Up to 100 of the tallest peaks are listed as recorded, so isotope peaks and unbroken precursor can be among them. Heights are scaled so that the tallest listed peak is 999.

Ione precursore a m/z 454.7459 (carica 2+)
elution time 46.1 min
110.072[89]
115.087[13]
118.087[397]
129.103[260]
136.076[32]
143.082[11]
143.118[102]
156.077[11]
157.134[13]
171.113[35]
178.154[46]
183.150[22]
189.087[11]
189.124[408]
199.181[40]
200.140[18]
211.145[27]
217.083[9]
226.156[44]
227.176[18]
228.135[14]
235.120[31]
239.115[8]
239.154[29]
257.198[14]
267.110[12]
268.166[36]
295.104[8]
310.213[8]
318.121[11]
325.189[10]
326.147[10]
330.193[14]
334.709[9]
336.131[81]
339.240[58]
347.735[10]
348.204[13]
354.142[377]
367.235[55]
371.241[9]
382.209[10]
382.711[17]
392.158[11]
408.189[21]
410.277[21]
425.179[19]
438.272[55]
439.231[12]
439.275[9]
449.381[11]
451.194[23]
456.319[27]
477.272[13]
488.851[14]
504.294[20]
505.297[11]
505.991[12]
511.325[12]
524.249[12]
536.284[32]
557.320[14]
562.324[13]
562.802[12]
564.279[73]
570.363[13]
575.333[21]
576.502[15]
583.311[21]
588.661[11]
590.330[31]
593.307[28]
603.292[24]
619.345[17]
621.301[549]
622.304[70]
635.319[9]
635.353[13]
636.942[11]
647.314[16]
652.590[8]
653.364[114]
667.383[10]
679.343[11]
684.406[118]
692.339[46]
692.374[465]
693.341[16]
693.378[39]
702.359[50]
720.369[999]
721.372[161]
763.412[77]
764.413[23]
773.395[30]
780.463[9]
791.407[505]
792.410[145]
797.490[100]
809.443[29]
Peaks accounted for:
118.087 → y(1) +V
189.124 → y(2) +A
217.083 → b(2) +SE
354.142 → b(3) +H
451.194 → b(4) +P
564.279 → b(5) +L
621.301 → b(6) +G
720.369 → b(7) +V
791.407 → b(8) +A
171.113 → y(2)-H2O
336.131 → b(3)-H2O
603.292 → b(6)-H2O
702.359 → b(7)-H2O
773.395 → b(8)-H2O
189.087 → a(2)
326.147 → a(3)
536.284 → a(5)
593.307 → a(6)
692.374 → a(7)
763.412 → a(8)
183.150 → internal PL-CO
211.145 → internal PL
228.135 → internal GVA
235.120 → internal HP
239.115 → internal EH-CO
267.110 → internal EH
268.166 → internal PLG
348.204 → internal HPL
367.235 → internal PLGV
438.272 → internal PLGVA
110.072 → Imm-H
439.275 → internal PLGVA 13C
622.304 → b(6) 13C
693.378 → a(7) 13C
721.372 → b(7) 13C
764.413 → a(8) 13C
792.410 → b(8) 13C
Proposed peptide: SEHPLGVAV 99%
Formula: C40H65N11O13 | Cleavages seen: 7 of 8 | From protein: Copper-transporting ATPase 2 (ATP7B, P35670) | Residues: 1067-1075 | Organism: Homo sapiens | Measured neutral mass: 907.477 Da | Order taken from the database: S1-E2

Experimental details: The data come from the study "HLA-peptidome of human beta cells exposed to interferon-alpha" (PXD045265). Origin (species): Homo sapiens. Which protease was used? None; the peptides were measured undigested. Instrument for these spectra: Q Exactive HF.